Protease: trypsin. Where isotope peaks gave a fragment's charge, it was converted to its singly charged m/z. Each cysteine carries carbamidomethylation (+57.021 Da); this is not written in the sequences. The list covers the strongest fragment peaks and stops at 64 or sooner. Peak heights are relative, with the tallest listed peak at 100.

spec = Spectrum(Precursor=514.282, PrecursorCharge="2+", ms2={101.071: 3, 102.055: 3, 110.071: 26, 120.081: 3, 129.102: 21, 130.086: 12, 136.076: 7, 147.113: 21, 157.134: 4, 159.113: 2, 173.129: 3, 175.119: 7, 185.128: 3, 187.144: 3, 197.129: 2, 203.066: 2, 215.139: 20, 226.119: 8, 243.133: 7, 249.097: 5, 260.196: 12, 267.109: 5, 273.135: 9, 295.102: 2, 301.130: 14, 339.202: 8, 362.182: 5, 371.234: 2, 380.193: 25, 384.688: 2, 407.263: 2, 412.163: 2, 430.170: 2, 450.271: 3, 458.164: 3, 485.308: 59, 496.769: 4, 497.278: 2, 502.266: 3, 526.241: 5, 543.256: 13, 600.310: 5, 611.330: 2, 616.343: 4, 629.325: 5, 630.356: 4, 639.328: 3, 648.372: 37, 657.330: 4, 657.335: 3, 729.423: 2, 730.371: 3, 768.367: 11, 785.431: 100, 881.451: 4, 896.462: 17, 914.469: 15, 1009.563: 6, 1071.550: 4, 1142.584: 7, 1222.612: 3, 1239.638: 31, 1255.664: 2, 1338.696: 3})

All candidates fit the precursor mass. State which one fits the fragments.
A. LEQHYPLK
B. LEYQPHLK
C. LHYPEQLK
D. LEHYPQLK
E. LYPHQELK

The answer is D. Compare the matched b and y ions: 8 for A, 8 for B, 6 for C, 12 for D and 7 for E.

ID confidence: very strong
Explained peaks: 147.113 is y1+ | 260.196 is y2+ | 485.308 is y4+ | 648.372 is y5+ | 785.431 is y6+ | 914.469 is y7+ | 243.133 is b2+ | 380.193 is b3+ | 543.256 is b4+ | 768.367 is b6+ | 384.688 is b6++ | 881.451 is b7+ | 129.102 is y1-H2O+ | 130.086 is y1-NH3+ | 896.462 is y7-H2O+ | 362.182 is b3-H2O+ | 215.139 is a2+ | 226.119 is int. PQ | 249.097 is int. EH-H2O | 267.109 is int. EH | 273.135 is int. HY-CO | 301.130 is int. HY | 339.202 is int. PQL | 412.163 is int. EHY-H2O | 430.170 is int. EHY | 502.266 is int. YPQL | 526.241 is int. HYPQ | 101.071 is immonium Q | 102.055 is immonium E | 110.071 is immonium H | 136.076 is immonium Y